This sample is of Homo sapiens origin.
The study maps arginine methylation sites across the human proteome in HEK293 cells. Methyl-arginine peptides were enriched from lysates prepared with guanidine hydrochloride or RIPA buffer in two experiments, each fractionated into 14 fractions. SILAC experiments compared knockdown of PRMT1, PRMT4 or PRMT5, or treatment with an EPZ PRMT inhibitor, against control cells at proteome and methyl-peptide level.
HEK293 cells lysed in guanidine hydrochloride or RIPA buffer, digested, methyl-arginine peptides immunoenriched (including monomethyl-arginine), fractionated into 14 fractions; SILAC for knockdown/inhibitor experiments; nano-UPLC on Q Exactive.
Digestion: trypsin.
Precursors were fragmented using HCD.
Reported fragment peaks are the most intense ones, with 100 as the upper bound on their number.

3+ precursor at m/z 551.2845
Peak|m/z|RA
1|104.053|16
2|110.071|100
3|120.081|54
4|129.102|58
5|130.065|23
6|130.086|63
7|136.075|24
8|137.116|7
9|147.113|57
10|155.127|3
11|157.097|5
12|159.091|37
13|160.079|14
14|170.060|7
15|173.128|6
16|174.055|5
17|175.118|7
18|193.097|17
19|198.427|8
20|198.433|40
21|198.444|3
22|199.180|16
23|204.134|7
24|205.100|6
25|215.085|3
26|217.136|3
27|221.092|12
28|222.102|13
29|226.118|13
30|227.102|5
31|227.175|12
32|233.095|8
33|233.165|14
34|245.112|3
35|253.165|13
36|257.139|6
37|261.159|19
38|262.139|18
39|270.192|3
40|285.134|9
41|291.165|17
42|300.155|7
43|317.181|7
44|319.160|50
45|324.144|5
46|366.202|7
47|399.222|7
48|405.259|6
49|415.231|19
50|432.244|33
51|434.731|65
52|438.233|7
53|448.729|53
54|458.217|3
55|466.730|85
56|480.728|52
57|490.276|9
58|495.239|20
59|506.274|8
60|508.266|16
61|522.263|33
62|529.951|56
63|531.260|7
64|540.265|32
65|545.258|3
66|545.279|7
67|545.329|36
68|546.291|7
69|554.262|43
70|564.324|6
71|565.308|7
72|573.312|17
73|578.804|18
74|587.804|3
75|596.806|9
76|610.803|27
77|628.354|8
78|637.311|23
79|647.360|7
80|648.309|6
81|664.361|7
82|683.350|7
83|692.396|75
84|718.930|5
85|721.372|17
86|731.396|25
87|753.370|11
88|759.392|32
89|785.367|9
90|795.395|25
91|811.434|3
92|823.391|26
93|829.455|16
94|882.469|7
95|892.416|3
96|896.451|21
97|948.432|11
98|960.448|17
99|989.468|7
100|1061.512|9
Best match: LRYGM(+15.99)WHFLLGDK (prob. 99%)
Modified residues: oxidation on M5
Formula: C78H114N20O18S
Calculated monoisotopic mass: 1650.8341 Da
Error: -1.4 ppm
Explained intensity: 62%
Backbone bonds with an ion: 10 of 12
From protein: NADH dehydrogenase [ubiquinone] 1 alpha subcomplex subunit 10, mitochondrial (NDUFA10, O95299)
Protein positions: 36-48
Residues whose order the peaks leave open: L1-R2, Y3-G4
Assigned peaks:
imm(M): 104.05
imm(H): 110.07
imm(F): 120.08
y1-H2O: 129.10
y1-NH3: 130.09
imm(Y): 136.08
y1: 147.11
imm(W): 159.09
int(YG-CO): 193.10
int(LL-CO): 199.18
int(YG): 221.09
int(LL): 227.18
int(FL-CO): 233.17
y2-NH3: 245.11
b2-NH3: 253.17
int(HF-CO): 257.14
int(FL): 261.16
y2: 262.14
b2: 270.19
int(HF): 285.13
y3: 319.16
int(WH): 324.14
int(LLGD): 399.22
a3: 405.26
y7^2: 415.23
y4: 432.24
b7^2: 480.73
b4: 490.28
y8^2: 508.27
parent-CH4SO^3: 529.95
b8-H2O^2: 545.26
parent-H2O^3: 545.28
y5: 545.33
b8^2: 554.26
b5-CH4SO: 573.31
b9^2: 610.80
b5: 637.31
y6: 692.40
b12^2: 753.37
b6-CH4SO: 759.39
a6: 795.40
b6: 823.39
y7: 829.46
b7-CH4SO: 896.45
b7: 960.45